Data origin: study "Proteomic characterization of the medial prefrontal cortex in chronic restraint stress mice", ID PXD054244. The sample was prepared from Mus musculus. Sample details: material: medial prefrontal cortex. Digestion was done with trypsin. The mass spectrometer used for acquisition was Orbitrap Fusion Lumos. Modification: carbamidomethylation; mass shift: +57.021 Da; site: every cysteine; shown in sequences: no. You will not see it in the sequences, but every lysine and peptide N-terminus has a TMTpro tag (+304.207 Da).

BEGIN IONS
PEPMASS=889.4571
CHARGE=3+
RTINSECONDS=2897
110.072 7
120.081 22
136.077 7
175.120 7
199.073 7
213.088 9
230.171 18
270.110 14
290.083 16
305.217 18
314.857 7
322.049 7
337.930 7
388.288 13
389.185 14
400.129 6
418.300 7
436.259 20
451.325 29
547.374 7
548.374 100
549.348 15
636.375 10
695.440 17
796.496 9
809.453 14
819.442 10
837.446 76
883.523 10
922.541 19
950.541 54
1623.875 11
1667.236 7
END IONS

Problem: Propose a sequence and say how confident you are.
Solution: MLSSNIPDGFCEQSTFPK (0.99)

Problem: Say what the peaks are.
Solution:
m/z 548.374: y2
m/z 837.446: b5
m/z 950.541: b6
m/z 451.325: y1
m/z 120.081: Imm-F
m/z 436.259: b1
m/z 922.541: a6
m/z 305.217: intact tag
m/z 695.440: y3
m/z 290.083: internal CE
m/z 549.348: b2
m/z 270.110: internal PDG
m/z 809.453: a5
m/z 636.375: b3
m/z 883.523: y5
m/z 819.442: b5-H2O
m/z 213.088: internal PD
m/z 796.496: y4

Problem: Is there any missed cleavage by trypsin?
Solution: Count: 0.

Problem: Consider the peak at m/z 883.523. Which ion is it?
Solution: The ion at m/z 883.523 is y5, corresponding to the last 5 residues (STFPK), charge 1+.

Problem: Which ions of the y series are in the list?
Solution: y1, y2, y3, y4 and y5.

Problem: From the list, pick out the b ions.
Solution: b1, b2, b3, b5 and b6.